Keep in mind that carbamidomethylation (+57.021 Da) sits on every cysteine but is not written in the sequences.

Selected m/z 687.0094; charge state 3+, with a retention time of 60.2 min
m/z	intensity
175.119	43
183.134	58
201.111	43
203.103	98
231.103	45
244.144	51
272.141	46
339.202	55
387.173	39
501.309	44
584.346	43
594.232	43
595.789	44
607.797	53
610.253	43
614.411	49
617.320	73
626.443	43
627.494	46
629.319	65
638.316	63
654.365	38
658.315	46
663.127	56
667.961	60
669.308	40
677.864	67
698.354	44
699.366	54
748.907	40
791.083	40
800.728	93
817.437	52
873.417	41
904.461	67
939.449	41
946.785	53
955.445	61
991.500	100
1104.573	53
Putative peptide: TEAEDAPLQLSSMGQAAALR, fairly confident, 90%
Mass error: +0.6 ppm; Explained intensity: 29%; Bonds covered: 6 of 19; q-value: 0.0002; Species: Toxoplasma gondii; Residues whose order the peaks leave open: T1-Q9, M13-Q15, A16-L19
Interpreted peaks: y1 (175.119); a2 (203.103); int. PLQ (339.202); y5 (501.309); y15-NH3²⁺ (748.907); y8 (817.437); y9 (904.461); b9 (955.445); y10 (991.500); y11 (1104.573)

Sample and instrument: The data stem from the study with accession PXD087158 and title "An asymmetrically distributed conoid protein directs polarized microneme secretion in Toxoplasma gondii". Source organism: Toxoplasma gondii ME49. Conditions of this sample: extract: streptavidin enrichment of biotinylated proteins, in-gel tryptic digest. Protease used: trypsin.